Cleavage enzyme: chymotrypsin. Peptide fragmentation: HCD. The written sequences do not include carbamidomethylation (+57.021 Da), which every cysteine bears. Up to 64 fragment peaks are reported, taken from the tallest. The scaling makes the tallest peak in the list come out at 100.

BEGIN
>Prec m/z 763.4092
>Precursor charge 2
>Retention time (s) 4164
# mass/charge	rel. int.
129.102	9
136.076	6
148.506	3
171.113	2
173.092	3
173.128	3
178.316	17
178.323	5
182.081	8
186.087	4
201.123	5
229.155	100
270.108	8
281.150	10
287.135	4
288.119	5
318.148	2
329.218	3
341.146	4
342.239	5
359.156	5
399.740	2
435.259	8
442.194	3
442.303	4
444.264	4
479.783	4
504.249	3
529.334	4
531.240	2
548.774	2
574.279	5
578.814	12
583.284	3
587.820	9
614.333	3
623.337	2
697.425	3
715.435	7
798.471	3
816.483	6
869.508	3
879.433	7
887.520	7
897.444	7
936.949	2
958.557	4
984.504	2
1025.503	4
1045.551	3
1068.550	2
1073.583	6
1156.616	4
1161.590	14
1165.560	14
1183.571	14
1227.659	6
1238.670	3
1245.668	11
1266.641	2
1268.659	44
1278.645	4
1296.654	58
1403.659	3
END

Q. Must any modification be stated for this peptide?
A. None to report.

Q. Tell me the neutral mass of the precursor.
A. Computed: 1524.804 Da. Method: (m/z − 1.00728) × 2.

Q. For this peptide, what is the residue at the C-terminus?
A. Tyrosine, written Y.

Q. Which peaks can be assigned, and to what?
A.
182.081 y1
281.150 y2
201.123 b2
329.218 b3
442.303 b4
529.334 b5
715.435 b7
816.483 b8
887.520 b9
444.264 b9++
958.557 b10
479.783 b10++
1073.583 b11
587.820 b12++
1245.668 b13
623.337 b13++
697.425 b7-H2O
798.471 b8-H2O
399.740 b8-H2O++
869.508 b9-H2O
435.259 b9-H2O++
1156.616 b12-H2O
578.814 b12-H2O++
1227.659 b13-H2O
614.333 b13-H2O++
173.128 a2
270.108 ADT-H2O internal
288.119 ADT internal
359.156 TAAD internal
136.076 immonium Y

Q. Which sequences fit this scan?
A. SLKLSSVTAADTAVY - firm